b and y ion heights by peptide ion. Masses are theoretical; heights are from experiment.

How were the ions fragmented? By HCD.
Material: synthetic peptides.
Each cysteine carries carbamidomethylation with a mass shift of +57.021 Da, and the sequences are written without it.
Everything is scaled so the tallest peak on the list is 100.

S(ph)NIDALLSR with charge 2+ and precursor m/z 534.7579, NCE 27
175.119 5.0% <y1>, 262.151 16.0% <y2>, 282.049 5.0% <b2>, 375.235 27.0% <y3>, 394.237 3.0% <y7++>, 488.319 30.0% <y4>
559.356 39.0% <y5>, 581.197 1.0% <b5>, 674.383 100.0% <y6>, 787.467 20.0% <y7>, 901.510 3.0% <y8>

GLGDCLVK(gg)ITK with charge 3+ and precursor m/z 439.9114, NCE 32
147.113 23.0% <y1>, 171.113 28.0% <b2>, 228.134 2.0% <b3>, 248.160 41.0% <y2>, 343.161 2.0% <b4>, 351.729 3.0% <y5++>
361.245 35.0% <y3>, 488.286 13.0% <y7++>, 503.192 9.0% <b5>, 545.800 6.0% <y8++>, 574.311 4.0% <y9++>, 603.382 100.0% <y4>
616.276 4.0% <b6>, 702.451 88.0% <y5>, 815.535 36.0% <y6>, 975.566 11.0% <y7>

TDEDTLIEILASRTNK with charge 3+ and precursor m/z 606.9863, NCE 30
147.113 8.0% <y1>, 217.082 100.0% <b2>, 261.156 5.0% <y2>, 346.124 17.0% <b3>, 362.203 4.0% <y3>, 395.233 7.0% <y7++>
451.775 9.0% <y8++>, 461.151 12.0% <b4>, 516.296 21.0% <y9++>, 518.305 6.0% <y4>, 562.199 4.0% <b5>, 572.838 31.0% <y10++>
605.337 25.0% <y5>, 629.380 23.0% <y11++>, 675.283 8.0% <b6>, 676.374 54.0% <y6>, 679.904 40.0% <y12++>, 737.417 46.0% <y13++>
779.902 7.0% <b14++>, 789.458 65.0% <y7>, 801.938 88.0% <y14++>, 859.452 44.0% <y15++>, 902.542 20.0% <y8>, 917.410 5.0% <b8>
1031.584 40.0% <y9>, 1144.668 15.0% <y10>, 1457.748 3.0% <b13>